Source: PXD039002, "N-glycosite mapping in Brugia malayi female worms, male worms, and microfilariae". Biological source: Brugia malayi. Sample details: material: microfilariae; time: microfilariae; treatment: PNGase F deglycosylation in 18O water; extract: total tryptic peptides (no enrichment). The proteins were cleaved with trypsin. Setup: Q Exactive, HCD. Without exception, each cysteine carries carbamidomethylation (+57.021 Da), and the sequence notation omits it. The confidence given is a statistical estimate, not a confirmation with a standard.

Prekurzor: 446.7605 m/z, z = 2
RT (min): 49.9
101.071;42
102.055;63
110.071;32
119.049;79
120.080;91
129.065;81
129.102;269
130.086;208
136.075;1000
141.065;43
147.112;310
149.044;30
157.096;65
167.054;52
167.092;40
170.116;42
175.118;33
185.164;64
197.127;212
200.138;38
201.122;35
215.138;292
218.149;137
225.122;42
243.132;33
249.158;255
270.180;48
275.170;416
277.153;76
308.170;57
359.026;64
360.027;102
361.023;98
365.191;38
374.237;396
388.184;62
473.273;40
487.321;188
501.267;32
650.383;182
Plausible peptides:
1. ELYIVGAK (confidence 0.99)
Mods: none
Chemical formula: C42H69N9O12
Monoisotopic mass: 891.5066 Da
Precursor mass error: -0.1 ppm
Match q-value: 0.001
Source protein: 40S ribosomal protein S7 (bma-rps-7, A0A0J9Y8F8)
Protein's organism: Brugia malayi
Neutral mass: 891.506 Da
Order taken from the database: E1-L2
Peak annotations: imm. Y 136.075 | y_3 275.170 | y_4 374.237 | y_1 147.112 | a_2 215.138 | y_1-H2O 129.102 | internal LY-CO 249.158 | y_1-NH3 130.086 | y_5 487.321 | y_6 650.383 | y_2 218.149 | internal GA 129.065 | internal LY 277.153 | internal VG 157.096 | a_1 102.055 | b_3-H2O 388.184 | internal IVG 270.180 | internal GA-CO 101.071 | b_2-H2O 225.122 | y_2-H2O 200.138 | y_2-NH3 201.122 | b_2 243.132 | b_4-H2O 501.267